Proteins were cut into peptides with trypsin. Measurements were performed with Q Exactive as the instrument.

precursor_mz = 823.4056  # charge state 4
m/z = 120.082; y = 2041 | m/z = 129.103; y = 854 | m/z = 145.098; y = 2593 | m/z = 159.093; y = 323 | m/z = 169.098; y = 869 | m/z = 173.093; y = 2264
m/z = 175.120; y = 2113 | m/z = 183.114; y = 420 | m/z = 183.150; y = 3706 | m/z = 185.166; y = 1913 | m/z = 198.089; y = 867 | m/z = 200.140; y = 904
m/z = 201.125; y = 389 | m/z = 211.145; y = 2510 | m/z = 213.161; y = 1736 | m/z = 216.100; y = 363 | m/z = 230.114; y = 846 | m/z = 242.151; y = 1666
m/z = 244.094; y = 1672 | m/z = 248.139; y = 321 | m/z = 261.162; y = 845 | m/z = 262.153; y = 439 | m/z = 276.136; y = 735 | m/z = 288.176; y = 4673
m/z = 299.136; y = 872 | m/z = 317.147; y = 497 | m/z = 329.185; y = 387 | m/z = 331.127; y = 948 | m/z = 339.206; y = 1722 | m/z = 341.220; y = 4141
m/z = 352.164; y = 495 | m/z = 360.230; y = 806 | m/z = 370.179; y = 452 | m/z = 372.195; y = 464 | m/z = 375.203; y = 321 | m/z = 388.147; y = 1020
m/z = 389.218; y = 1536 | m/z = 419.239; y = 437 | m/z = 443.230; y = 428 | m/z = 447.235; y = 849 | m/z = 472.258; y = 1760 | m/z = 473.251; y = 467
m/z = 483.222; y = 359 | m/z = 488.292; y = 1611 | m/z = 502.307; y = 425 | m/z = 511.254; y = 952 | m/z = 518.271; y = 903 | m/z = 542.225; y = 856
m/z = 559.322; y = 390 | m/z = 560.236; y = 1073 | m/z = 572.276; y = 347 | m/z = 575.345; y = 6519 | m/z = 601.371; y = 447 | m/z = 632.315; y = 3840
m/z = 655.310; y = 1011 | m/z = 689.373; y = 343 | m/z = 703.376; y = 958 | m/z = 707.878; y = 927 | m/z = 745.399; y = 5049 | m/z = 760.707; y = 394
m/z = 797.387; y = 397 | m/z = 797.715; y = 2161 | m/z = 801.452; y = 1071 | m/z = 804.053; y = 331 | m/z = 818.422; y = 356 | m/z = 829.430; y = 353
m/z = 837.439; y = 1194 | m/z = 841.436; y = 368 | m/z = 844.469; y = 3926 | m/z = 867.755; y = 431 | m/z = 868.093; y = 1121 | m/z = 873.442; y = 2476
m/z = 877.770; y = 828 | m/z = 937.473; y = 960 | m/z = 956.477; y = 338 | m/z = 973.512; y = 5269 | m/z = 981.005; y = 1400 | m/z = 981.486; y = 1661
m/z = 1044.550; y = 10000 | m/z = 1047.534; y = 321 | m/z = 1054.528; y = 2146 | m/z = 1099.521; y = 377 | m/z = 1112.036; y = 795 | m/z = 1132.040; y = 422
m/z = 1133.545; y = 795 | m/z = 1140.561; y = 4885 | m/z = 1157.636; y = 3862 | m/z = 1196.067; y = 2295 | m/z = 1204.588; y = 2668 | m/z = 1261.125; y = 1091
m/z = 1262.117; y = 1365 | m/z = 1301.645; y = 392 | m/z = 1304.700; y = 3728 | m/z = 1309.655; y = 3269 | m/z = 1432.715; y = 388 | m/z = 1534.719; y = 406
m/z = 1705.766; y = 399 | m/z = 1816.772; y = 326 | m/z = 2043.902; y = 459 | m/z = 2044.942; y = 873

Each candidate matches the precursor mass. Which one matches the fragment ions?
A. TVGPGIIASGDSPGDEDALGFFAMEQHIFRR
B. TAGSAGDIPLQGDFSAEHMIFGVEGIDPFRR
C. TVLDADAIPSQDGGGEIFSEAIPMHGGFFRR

B
Series b and y, matched ions: 3 for A, 19 for B and 3 for C.

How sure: high
Marked peaks:
575.345 → y4
1140.561 → y20++
288.176 → y4++
1309.655 → y23++
1204.588 → y21++
145.098 → a2
873.442 → y23+++
1196.067 → y21-NH3++
173.093 → b2
1054.528 → y18++
175.120 → y1
120.082 → imm(F)
339.206 → internal PLQ
244.094 → internal AGD
981.005 → y17++
837.439 → y14++
1261.125 → y22++
560.236 → b7
655.310 → b8-H2O
937.473 → y16++
703.376 → y12++
511.254 → internal PLQGD
331.127 → internal SAGD
299.136 → b4-H2O
198.089 → internal AGS-H2O
542.225 → b7-H2O
230.114 → b3
1112.036 → y19++
317.147 → b4
370.179 → b5-H2O
1132.040 → y20-NH3++
760.707 → y20+++
216.100 → internal AGS